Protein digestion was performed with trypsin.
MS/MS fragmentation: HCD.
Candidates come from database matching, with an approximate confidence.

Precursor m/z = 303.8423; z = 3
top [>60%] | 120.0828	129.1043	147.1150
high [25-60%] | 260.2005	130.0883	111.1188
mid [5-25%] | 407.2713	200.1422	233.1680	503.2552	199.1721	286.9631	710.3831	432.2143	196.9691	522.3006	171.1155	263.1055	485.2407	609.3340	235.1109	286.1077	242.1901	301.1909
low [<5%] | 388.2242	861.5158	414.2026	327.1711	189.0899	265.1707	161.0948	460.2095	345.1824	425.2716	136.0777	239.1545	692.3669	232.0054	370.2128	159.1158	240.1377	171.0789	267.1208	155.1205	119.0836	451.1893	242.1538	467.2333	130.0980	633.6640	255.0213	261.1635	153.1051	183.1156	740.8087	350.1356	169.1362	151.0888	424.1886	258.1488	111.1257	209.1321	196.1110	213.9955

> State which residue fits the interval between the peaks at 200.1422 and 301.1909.
The difference is 101.0487, which corresponds to threonine (T), residue mass 101.0477.

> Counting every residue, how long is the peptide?
Residues: 8.

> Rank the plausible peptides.
AKTSDFLK
Assignment confidence: 99%

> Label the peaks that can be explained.
y(1) +K at 147.1150; y(2) +L at 260.2005; y(3) +F at 407.2713; y(4) +D at 522.3006; y(5) +S at 609.3340; y(6) +T at 710.3831; b(2) +AK at 200.1422; b(3) +T at 301.1909; b(4) +S at 388.2242; b(5) +D at 503.2552; y(1)-H2O at 129.1043; y(1)-NH3 at 130.0883; y(2)-H2O at 242.1901; y(6)-H2O at 692.3669; b(2)-NH3 at 183.1156; b(4)-H2O at 370.2128; b(5)-H2O at 485.2407; int(TS-CO) at 161.0948; int(TS-H2O) at 171.0789; int(TS) at 189.0899; int(FL-CO) at 233.1680; int(DF-CO) at 235.1109; int(FL) at 261.1635; int(DF) at 263.1055; int(KTSD) at 432.2143; int(TSDF) at 451.1893; immonium F at 120.0828

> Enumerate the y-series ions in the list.
y1, y2, y3, y4, y5 and y6.

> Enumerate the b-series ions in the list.
b2, b3, b4 and b5.

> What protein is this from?
Actin-related protein 2/3 complex subunit 2 (ARPC2, O15144), residues 268 to 275.

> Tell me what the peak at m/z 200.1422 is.
Peak at m/z 200.1422, assigned b(2): the first 2 residues (AK), charge 1+.